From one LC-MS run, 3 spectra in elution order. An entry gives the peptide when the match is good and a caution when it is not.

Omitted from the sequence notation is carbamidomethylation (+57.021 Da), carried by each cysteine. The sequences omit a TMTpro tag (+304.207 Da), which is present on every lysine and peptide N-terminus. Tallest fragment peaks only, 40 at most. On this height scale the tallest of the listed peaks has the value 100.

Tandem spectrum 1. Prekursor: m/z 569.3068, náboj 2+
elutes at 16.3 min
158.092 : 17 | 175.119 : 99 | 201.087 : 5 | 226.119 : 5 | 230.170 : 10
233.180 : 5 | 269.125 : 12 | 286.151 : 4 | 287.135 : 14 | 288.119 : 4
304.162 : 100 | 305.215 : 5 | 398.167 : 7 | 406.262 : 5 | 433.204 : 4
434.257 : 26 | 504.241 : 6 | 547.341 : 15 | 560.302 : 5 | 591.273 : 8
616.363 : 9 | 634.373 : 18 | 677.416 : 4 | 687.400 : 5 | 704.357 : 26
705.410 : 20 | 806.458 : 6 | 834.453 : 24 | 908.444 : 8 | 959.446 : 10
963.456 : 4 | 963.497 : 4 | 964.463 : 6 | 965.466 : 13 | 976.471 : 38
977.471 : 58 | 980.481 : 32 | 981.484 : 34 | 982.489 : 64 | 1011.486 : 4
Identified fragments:
175.119 y1
304.162 y2
433.204 y3
504.241 y4
591.273 y5
704.357 y6
434.257 b1
547.341 b2
634.373 b3
705.410 b4
834.453 b5
963.497 b6
158.092 y1-NH3
286.151 y2-H2O
287.135 y2-NH3
616.363 b3-H2O
687.400 b4-H2O
406.262 a1
677.416 a4
806.458 a5
560.302 precursor-H2O²⁺
201.087 internal AE
288.119 internal SAE
305.215 tag ion
Possible identities: {"ELSAEER": "possible", "ELSEAER": "unlikely"}

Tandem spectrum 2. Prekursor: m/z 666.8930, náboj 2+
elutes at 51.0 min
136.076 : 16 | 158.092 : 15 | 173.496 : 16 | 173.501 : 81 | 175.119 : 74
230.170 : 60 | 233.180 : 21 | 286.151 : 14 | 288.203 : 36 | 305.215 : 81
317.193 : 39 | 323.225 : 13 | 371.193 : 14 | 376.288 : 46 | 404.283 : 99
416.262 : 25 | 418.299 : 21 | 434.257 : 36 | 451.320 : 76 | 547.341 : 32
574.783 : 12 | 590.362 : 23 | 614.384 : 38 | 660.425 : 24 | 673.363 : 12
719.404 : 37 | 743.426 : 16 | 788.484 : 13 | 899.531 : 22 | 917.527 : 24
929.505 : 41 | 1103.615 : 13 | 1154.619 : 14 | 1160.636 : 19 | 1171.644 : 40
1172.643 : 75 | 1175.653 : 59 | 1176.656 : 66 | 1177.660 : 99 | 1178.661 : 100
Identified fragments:
175.119 y1
416.262 y3
673.363 y5
899.531 y7
434.257 b1
547.341 b2
660.425 b3
788.484 b4
917.527 b5
158.092 y1-NH3
286.151 y2-NH3
305.215 tag ion
Possible identities: {"EILQEIQR": "likely", "ELIQEIQR": "unlikely"}

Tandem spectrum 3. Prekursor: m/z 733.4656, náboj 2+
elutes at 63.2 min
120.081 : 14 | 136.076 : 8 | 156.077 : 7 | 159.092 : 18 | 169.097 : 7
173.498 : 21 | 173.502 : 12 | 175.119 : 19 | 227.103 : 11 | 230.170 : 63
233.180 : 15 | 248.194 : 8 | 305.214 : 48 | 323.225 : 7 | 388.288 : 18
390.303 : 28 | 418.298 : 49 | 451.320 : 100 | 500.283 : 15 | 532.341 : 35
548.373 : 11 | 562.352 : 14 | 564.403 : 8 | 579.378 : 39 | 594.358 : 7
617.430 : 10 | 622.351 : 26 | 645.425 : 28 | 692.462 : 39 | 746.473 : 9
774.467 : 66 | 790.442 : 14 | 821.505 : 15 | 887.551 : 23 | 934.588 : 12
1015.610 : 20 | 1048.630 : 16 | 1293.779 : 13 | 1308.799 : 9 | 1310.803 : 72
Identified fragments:
451.320 y1
579.378 y3
692.462 y4
821.505 y5
934.588 y6
532.341 b2
645.425 b3
774.467 b4
887.551 b5
1015.610 b7
562.352 y3-NH3
617.430 a3
746.473 a4
305.214 tag ion
Possible identities: {"QVIELAGK": "likely", "LQLDLQK": "unlikely"}

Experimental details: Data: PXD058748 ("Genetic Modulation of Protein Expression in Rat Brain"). The biological material was derived from Rattus norvegicus. For digestion, trypsin was used. Spectra were recorded on Orbitrap Fusion using HCD fragmentation.